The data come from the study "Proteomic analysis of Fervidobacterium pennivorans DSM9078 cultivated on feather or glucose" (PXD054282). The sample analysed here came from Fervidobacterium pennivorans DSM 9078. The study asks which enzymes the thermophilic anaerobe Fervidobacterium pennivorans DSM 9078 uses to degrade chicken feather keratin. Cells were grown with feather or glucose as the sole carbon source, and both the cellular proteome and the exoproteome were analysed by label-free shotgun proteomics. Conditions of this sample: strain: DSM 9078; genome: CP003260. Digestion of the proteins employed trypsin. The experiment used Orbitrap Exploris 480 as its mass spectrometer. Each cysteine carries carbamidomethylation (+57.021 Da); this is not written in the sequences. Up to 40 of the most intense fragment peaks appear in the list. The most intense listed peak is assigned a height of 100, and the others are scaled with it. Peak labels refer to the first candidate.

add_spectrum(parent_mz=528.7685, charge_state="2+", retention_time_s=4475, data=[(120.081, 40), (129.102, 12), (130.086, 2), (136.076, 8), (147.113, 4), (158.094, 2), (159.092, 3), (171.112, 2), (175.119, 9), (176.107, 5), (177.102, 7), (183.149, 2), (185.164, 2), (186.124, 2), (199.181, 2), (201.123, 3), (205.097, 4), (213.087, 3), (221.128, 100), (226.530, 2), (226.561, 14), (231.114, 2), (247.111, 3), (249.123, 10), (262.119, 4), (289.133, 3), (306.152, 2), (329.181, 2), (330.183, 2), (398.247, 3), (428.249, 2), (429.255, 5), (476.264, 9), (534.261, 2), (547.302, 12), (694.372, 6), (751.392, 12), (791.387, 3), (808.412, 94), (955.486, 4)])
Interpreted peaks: {"175.119": "y1 +R", "476.264": "y4 +GLM", "547.302": "y5 +A", "694.372": "y6 +F", "808.412": "y8 +GG", "955.486": "y9 +F", "249.123": "b2 +TF", "158.094": "y1-NH3", "289.133": "y2-NH3", "791.387": "y8-NH3", "231.114": "b2-H2O", "221.128": "a2", "171.112": "int. GL", "177.102": "int. FG-CO", "205.097": "int. FG", "262.119": "int. FGG", "120.081": "immonium F"}
Sequence: TFGGFAGLMR 0.99
PTMs: none
Protein: ABC-type dipeptide/oligopeptide/nickel transport system, permease component (Ferpe_1838, H9UEE6)
Taxon: Fervidobacterium pennivorans
Neutral mass: 1055.522 Da
Cleavage: one end was not made by the enzyme